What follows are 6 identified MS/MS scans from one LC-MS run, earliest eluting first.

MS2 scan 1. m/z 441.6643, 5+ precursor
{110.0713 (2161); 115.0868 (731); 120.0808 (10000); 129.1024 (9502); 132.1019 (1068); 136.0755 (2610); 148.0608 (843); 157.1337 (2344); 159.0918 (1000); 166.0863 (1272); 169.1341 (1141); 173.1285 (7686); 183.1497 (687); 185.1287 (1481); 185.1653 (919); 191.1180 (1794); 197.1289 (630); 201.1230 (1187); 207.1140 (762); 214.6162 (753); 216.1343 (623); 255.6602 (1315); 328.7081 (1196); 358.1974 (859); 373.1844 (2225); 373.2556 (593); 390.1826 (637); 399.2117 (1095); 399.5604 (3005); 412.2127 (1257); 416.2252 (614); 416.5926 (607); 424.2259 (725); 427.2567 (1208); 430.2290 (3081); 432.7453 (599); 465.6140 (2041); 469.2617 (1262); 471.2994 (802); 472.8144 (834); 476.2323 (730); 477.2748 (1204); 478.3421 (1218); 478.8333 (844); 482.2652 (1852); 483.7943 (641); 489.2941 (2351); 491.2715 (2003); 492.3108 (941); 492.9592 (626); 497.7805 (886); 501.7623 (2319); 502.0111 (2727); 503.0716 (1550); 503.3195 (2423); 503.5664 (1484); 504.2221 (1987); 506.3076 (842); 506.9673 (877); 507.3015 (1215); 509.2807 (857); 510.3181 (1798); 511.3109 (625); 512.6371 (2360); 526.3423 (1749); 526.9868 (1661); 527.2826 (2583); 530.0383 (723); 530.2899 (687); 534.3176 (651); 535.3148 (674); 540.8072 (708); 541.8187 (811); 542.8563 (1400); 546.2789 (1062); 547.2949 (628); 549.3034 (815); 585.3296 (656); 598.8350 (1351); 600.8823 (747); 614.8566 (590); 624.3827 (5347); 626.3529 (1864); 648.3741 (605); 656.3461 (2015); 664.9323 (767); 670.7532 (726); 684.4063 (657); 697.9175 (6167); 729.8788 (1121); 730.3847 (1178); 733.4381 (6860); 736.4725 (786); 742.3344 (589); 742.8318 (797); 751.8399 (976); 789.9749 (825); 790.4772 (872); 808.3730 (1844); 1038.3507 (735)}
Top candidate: KATEPVIAFYEKRGIVRKV [highly likely]
Ion assignments: y9^2 = 542.86, y10^2 = 624.38, y10^3 = 416.59, y11^2 = 697.92, y11^3 = 465.61, y12^2 = 733.44, y12^3 = 489.29, y13^2 = 789.97, y13^3 = 526.99, b4 = 430.23, b5 = 527.28, b6 = 626.35, imm. F = 120.08, imm. Y = 136.08, y13^2 iso1 = 790.48

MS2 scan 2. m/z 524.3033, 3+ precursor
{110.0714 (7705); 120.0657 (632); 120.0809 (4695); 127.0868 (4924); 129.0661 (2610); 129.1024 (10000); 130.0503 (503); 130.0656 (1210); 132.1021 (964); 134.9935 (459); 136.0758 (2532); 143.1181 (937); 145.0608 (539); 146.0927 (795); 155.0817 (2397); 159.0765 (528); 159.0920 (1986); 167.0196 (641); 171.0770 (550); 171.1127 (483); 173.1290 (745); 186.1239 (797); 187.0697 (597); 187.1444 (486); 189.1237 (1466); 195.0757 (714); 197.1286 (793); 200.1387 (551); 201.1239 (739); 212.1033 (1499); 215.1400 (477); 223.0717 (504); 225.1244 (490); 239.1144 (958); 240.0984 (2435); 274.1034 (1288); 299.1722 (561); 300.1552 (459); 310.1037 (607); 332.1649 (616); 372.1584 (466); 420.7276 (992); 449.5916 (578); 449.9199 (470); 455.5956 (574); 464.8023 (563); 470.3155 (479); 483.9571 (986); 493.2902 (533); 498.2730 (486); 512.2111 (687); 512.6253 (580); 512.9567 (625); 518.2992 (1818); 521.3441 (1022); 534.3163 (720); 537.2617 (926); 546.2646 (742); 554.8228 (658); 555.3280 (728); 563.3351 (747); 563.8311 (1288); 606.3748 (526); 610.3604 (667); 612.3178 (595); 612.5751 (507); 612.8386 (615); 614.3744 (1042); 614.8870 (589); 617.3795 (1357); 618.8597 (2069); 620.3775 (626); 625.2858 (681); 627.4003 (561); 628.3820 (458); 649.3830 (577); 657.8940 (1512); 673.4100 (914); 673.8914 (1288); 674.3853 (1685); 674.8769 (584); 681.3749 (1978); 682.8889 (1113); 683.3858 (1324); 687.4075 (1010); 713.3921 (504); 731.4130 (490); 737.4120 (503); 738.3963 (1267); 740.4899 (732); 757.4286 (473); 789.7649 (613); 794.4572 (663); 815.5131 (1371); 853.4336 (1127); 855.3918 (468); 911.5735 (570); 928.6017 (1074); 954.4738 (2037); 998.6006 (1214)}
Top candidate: QQSGELLTRLKQIG [highly likely]
Ion assignments: y2 = 189.12, y7 = 815.51, y8 = 928.60, y8^2 = 464.80, y9^2 = 521.34, y11^2 = 614.37, y12^2 = 657.89, y2-H2O = 171.11, y3-H2O = 299.17, y3-NH3 = 300.16, y8-NH3 = 911.57, y12-NH3^2 = 649.38, b2-H2O = 239.11, b2-NH3 = 240.10, b5-H2O = 512.21, b9-H2O^2 = 498.27, b11-H2O^2 = 618.86, b12-H2O^2 = 682.89, b12-NH3^2 = 683.39, p-H2O^3 = 518.30

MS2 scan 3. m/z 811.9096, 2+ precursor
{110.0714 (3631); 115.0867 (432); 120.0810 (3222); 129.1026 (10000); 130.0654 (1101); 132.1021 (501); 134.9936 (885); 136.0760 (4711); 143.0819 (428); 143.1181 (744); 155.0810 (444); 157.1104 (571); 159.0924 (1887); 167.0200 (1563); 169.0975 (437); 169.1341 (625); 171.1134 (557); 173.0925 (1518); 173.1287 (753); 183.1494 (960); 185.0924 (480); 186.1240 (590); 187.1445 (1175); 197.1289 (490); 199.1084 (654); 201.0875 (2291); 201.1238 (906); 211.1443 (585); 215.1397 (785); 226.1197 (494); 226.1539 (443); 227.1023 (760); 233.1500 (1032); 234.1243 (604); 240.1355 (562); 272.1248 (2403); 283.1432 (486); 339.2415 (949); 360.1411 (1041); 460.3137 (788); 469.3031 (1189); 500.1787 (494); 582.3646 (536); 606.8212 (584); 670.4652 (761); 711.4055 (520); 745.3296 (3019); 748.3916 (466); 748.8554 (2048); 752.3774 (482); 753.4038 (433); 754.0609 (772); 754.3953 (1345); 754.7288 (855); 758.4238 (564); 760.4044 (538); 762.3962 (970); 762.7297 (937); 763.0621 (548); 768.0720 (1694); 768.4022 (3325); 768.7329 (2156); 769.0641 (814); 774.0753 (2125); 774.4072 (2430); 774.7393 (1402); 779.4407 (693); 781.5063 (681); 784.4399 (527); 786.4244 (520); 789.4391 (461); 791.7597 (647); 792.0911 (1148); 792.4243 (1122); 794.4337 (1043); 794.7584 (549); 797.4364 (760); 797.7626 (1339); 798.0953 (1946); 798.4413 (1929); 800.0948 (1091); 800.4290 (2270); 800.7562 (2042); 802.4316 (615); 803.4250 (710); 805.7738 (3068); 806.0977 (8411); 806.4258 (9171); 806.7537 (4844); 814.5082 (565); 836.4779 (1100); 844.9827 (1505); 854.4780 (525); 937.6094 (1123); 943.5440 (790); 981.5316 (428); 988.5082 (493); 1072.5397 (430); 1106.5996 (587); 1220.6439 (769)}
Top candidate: AEAMNYEGSPIKVTL [highly likely]
Ion assignments: y1 = 132.10, y2 = 233.15, y4 = 460.31, y8 = 814.51, y9 = 943.54, y11 = 1220.64, b2 = 201.09, b3 = 272.12, y2-H2O = 215.14, b5-NH3 = 500.18, a2 = 173.09, imm. Y = 136.08

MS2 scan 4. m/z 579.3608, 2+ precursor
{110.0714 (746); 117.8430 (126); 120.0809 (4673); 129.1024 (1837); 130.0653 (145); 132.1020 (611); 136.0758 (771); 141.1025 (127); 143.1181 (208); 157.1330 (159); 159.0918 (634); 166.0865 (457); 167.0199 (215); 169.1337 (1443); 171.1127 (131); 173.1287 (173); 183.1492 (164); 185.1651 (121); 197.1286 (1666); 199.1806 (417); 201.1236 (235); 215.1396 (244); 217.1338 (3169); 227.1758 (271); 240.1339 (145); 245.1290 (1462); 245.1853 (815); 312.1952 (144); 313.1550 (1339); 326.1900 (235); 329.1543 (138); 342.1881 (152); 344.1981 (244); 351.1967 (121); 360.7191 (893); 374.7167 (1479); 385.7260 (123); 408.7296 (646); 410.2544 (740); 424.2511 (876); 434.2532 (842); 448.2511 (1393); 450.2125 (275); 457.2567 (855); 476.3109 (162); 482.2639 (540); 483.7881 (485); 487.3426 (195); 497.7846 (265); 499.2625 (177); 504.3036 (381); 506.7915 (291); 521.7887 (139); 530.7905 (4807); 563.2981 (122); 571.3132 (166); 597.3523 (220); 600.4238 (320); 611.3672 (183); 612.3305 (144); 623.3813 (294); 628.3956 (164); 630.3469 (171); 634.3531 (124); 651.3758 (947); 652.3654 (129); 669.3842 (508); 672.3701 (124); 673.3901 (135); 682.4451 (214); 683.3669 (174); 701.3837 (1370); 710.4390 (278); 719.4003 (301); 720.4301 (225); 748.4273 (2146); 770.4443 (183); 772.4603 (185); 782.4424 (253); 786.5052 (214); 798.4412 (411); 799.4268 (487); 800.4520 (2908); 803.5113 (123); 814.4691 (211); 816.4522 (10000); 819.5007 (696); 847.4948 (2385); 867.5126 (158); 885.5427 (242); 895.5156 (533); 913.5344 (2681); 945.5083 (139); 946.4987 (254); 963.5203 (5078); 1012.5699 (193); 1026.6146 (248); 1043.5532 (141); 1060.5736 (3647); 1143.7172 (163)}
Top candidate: KTAVETAVLLL [highly likely]
Ion assignments: y1 = 132.10, y2 = 245.19, b6 = 630.35, b7 = 701.38, b7^2 = 351.20, b8 = 800.45, b9 = 913.53, b10 = 1026.61, y2-H2O = 227.18, b6-H2O = 612.33, b7-H2O = 683.37, b7-H2O^2 = 342.19, b8-H2O = 782.44, a7 = 673.39, a8 = 772.46, a9 = 885.54
Likely also present: VPFPRLHFF (2+, m/z 580.32): y1 = 166.09, b2 = 197.13, y2 = 313.16, b3 = 344.20, y3 = 450.21, y4 = 563.30, b5 = 597.35, b6 = 710.44, y5 = 719.40, y6 = 816.45, b7 = 847.49, y7 = 963.52, y8 = 1060.57

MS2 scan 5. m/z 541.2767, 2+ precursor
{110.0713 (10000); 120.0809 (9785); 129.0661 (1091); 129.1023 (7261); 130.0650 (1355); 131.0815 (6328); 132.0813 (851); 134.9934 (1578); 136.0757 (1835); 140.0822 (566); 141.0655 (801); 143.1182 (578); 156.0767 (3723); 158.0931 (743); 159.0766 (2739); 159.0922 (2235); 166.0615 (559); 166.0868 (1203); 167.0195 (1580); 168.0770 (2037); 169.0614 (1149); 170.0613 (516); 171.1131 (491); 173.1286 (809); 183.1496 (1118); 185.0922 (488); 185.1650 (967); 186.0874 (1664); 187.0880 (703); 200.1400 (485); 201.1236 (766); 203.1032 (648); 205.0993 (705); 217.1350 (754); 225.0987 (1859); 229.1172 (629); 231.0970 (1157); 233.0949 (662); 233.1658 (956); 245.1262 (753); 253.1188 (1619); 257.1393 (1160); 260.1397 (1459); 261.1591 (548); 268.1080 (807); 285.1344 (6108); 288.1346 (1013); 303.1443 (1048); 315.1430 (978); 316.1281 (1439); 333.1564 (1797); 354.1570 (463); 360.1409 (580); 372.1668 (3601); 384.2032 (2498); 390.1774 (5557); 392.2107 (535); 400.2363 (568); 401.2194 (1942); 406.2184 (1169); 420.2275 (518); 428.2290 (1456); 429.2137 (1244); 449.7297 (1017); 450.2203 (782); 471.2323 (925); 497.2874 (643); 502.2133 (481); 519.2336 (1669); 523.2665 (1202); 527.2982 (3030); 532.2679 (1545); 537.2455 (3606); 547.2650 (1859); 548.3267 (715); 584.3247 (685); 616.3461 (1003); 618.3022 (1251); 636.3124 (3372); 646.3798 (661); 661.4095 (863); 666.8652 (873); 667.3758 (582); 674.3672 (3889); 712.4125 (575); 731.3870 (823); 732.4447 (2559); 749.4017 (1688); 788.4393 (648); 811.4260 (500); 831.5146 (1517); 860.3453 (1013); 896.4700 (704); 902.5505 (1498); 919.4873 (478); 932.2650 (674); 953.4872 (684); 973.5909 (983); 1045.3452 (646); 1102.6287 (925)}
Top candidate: QGFLVFHSF [almost certain]
Ion assignments: y1 = 166.09, y2 = 253.12, y3 = 390.18, y4 = 537.25, y5 = 636.31, y6 = 749.40, y7 = 896.47, y8 = 953.49, b2 = 186.09, b3 = 333.16, y3-H2O = 372.17, y4-H2O = 519.23, y5-H2O = 618.30, y6-H2O = 731.39, b2-H2O = 168.08, b2-NH3 = 169.06, b3-H2O = 315.14, b3-NH3 = 316.13, b4-H2O = 428.23, b4-NH3 = 429.21, b5-H2O = 527.30, b6-H2O = 674.37, b7-H2O = 811.43, b7-H2O^2 = 406.22, b8-H2O^2 = 449.73, b8-NH3^2 = 450.22, a2 = 158.09, p-H2O^2 = 532.27, int GF = 205.10, int HS = 225.10, int FL-CO = 233.17, int FH-CO = 257.14, int FL = 261.16, int FH = 285.13, int VFH = 384.20, int VFHS = 471.23, int LVFH = 497.29, imm. H = 110.07, imm. F = 120.08

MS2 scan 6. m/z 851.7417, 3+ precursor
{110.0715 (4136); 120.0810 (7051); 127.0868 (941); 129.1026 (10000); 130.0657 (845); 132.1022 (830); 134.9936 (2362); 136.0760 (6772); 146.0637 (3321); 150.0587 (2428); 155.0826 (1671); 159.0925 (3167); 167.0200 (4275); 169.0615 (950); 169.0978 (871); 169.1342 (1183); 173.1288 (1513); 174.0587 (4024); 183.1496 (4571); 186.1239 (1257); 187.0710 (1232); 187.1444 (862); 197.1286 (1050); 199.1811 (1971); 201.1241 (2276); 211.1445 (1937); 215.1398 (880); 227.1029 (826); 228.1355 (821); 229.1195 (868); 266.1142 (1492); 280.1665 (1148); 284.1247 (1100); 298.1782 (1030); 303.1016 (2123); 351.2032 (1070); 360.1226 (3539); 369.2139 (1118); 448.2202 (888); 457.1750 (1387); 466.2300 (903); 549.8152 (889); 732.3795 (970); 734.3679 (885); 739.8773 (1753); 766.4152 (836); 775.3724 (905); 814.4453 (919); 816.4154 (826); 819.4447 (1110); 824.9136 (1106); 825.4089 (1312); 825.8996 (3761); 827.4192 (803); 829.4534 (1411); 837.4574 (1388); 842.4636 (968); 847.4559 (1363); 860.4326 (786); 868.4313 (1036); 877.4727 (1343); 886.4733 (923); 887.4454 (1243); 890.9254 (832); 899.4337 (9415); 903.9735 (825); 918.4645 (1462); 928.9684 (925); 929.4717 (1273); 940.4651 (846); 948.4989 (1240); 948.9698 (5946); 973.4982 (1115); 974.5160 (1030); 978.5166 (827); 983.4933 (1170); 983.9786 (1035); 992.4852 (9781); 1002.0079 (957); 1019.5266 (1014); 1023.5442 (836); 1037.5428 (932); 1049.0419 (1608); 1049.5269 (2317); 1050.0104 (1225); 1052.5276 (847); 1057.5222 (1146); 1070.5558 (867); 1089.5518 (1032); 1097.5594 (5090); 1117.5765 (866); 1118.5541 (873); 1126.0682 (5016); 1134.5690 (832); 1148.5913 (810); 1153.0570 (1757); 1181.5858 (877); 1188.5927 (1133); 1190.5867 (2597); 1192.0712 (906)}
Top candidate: (+42.01)-MEGPLSVFGDRSTGETIRSQNVM [almost certain]
Ion assignments: y1 = 150.06, y6 = 734.37, y7 = 847.46, y8 = 948.50, y10 = 1134.57, y13^2 = 739.88, y15^2 = 825.90, y16^2 = 899.43, y17^2 = 948.97, y18^2 = 992.49, y19^2 = 1049.04, y20^2 = 1097.56, y21^2 = 1126.07, y22^2 = 1190.59, b1 = 174.06, b2 = 303.10, b3 = 360.12, b4 = 457.18, b21^2 = 1153.06, y16-NH3^2 = 890.93, y17-NH3^2 = 940.47, y18-H2O^2 = 983.49, y18-NH3^2 = 983.98, y22-H2O^2 = 1181.59, a1 = 146.06, int GP-CO = 127.09, int GP = 155.08, int EG-H2O = 169.06, int LS-CO = 173.13, int PL-CO = 183.15, int EG = 187.07, int TI-CO = 187.14, int TI-H2O = 197.13, int LS = 201.12, int PL = 211.14, int TI = 215.14, int EGP-H2O = 266.11, int PLS-H2O = 280.17, int EGP = 284.12, int PLS = 298.18, imm. F = 120.08

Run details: Organisms in this study: Escherichia coli and Homo sapiens. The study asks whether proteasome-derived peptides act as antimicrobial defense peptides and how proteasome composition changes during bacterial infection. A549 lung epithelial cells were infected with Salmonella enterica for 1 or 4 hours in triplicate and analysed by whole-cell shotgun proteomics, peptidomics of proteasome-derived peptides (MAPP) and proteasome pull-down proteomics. Recorded for this sample: strain: A549; material: cells. The peptides under study were measured in the absence of a protease digestion step. Instrument and fragmentation method: Orbitrap Exploris 480, HCD.